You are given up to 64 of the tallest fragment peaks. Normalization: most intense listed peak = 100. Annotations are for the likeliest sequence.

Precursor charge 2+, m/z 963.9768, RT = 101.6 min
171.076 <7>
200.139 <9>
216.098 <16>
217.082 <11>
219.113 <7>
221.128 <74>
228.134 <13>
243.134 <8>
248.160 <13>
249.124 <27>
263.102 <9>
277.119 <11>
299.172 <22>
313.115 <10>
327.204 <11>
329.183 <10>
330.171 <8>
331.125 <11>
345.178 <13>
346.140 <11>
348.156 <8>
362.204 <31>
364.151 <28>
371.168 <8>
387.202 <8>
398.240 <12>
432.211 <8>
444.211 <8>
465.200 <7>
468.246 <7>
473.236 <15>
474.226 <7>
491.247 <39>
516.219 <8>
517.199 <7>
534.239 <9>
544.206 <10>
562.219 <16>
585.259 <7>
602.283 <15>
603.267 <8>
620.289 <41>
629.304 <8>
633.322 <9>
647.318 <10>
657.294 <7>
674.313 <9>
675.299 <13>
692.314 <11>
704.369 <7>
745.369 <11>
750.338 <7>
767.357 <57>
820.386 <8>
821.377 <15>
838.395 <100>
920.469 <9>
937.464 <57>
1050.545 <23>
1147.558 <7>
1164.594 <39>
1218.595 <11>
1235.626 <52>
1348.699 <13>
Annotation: 248.16 = y2, 362.20 = y3, 491.25 = y4, 620.29 = y5, 767.36 = y6, 838.40 = y7, 937.46 = y8, 1050.55 = y9, 1164.59 = y10, 1235.63 = y11, 249.12 = b2, 364.15 = b3, 465.20 = b4, 345.18 = y3-NH3, 473.24 = y4-H2O, 602.28 = y5-H2O, 603.27 = y5-NH3, 750.34 = y6-NH3, 820.39 = y7-H2O, 1147.56 = y10-NH3, 1218.60 = y11-NH3, 346.14 = b3-H2O, 562.22 = b5-NH3, 674.31 = b6-H2O, 675.30 = b6-NH3, 221.13 = a2, 200.14 = internal-NL-CO, 216.10 = internal-TN, 217.08 = internal-DT, 219.11 = internal-AF, 228.13 = internal-NL, 263.10 = internal-FD, 277.12 = internal-FE, 299.17 = internal-NLA, 313.12 = internal-DTN-H2O, 327.20 = internal-NLV, 329.18 = internal-TNL, 331.13 = internal-DTN, 348.16 = internal-AFE, 398.24 = internal-ANLV, 444.21 = internal-DTNL
What it could be: {"TFDTNLANLVAFEENTK": "99%"}
Modifications: none | Molecular formula: C85H131N21O30 | Bonds covered: 13 of 16

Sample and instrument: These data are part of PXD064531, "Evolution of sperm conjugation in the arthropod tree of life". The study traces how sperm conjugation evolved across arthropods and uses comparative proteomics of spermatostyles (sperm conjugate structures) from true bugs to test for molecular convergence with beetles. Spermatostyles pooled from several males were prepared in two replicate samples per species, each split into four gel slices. Recorded for this sample: organism: Cuerna striata; material: spermatostyles (pooled from several males); extract: SDS-PAGE gel slice, in-gel tryptic digest; fraction: gel slice 4. Proteins were subjected to digestion with trypsin. The instrument was Orbitrap Fusion Lumos.